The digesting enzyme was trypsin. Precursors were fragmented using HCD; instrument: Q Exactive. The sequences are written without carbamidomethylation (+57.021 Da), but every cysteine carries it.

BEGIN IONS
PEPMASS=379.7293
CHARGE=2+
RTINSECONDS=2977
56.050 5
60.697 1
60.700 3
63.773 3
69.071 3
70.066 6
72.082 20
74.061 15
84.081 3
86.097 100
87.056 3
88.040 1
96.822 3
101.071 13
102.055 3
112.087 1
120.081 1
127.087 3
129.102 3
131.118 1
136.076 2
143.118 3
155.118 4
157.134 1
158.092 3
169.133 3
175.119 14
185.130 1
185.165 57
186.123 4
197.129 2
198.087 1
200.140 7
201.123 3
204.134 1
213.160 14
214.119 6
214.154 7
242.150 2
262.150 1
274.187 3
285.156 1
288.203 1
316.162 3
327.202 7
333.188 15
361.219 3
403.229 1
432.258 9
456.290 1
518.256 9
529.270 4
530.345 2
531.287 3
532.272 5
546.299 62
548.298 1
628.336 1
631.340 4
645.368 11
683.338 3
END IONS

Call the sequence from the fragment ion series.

The precursor sits at m/z 379.7293 with charge 2+, so the neutral mass is 757.444 Da.

y series | from C-terminus | start H2O + H+ (19.018):
y1 175.119: +156.101 = R
y2 262.150: +87.031 = S
y3 361.219: +99.069 = V
y4 432.258: +71.039 = A
y5 546.299: +114.041 = N
y6 645.368: +99.069 = V
Subtract the last y ion from the whole peptide (MH+): 113.08 = L/I

In the b series, reading runs from the N-terminus and begins at a proton (1.007):
b2 213.160: +212.153 = a gap that may be L/I + V (this step gives no order)
b3 327.202: +114.042 = N

Peptide match LVNAVSR; calc. mass 757.445 Da. Note that the steps do not separate L from I.

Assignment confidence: 0.99
Explained peaks: {"86.097": "L/I immonium", "546.299": "y5", "185.165": "a2", "72.082": "V immonium", "213.160": "b2", "175.119": "y1", "645.368": "y6", "432.258": "y4", "327.202": "b3", "214.119": "VN internal", "529.270": "y5-NH3", "186.123": "VN-CO internal", "361.219": "y3", "158.092": "y1-NH3", "87.056": "N immonium", "262.150": "y2", "285.156": "VNA internal", "112.087": "R-NH3 immonium", "628.336": "y6-NH3"}